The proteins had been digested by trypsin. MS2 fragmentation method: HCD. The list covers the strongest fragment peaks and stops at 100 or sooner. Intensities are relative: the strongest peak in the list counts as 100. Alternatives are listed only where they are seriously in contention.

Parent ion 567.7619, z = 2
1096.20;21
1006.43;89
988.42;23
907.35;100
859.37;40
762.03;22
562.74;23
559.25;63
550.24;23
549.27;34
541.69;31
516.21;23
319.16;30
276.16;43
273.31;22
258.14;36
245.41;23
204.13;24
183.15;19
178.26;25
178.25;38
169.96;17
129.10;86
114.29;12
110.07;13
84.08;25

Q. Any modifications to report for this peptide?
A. None.

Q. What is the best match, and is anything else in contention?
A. KVDEEEEEK
Assignment confidence: 98%

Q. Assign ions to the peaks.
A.
mz,ion
276.16,y2
907.35,y7
1006.43,y8
859.37,b7
988.42,b8
129.10,y1-H2O
258.14,y2-H2O
559.25,precursor-NH3^2
84.08,imm(K-NH3)

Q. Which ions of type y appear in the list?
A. y2, y7 and y8.